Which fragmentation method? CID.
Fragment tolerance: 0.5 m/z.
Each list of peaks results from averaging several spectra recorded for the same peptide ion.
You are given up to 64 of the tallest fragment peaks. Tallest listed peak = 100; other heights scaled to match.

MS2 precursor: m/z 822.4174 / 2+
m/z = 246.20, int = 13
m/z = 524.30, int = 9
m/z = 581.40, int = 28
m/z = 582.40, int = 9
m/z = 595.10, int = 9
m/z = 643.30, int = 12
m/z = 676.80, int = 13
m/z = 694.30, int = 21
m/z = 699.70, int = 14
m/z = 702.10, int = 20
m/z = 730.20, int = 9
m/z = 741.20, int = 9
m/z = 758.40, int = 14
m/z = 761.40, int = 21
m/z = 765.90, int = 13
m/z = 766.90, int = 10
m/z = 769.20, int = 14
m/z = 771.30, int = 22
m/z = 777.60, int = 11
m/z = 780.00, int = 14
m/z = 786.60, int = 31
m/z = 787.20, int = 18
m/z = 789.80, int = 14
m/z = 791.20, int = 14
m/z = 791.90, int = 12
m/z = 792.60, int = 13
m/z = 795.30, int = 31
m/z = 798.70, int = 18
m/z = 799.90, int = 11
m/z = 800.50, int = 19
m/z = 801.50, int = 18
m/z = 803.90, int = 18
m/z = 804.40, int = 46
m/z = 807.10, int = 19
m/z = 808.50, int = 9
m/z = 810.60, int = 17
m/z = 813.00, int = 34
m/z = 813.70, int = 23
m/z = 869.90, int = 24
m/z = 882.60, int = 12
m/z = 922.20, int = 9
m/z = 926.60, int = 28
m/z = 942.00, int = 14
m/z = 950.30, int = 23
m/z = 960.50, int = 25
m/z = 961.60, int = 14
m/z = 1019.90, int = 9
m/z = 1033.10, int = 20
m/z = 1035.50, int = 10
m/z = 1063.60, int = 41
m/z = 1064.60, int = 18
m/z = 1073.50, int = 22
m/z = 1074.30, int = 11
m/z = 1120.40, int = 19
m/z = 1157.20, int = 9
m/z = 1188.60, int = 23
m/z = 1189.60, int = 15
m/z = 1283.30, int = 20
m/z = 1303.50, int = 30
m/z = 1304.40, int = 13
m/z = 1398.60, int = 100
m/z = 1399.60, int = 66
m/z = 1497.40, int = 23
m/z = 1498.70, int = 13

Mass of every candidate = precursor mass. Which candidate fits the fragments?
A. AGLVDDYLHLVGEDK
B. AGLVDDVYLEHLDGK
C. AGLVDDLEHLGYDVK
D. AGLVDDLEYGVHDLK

Answer: C, AGLVDDLEHLGYDVK. Series b and y, matched ions: 8 for A, 8 for B, 20 for C and 11 for D.

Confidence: secure, 99%
Assigned peaks:
- 246.20: y(2)
- 524.30: y(4)
- 581.40: y(5)
- 582.40: y(5) iso1
- 694.30: y(6)
- 702.10: y(12)²⁺
- 758.40: y(13)²⁺
- 786.60: y(14)²⁺
- 795.30: b(8)-H2O
- 813.00: precursor-H2O²⁺
- 950.30: b(9)
- 960.50: y(8)
- 961.60: y(8) iso1
- 1063.60: b(10)
- 1064.60: b(10) iso1
- 1073.50: y(9)
- 1074.30: y(9) iso1
- 1120.40: b(11)
- 1188.60: y(10)
- 1189.60: y(10) iso1
- 1303.50: y(11)
- 1304.40: y(11) iso1
- 1398.60: b(13)
- 1399.60: b(13) iso1
- 1498.70: y(13)-NH3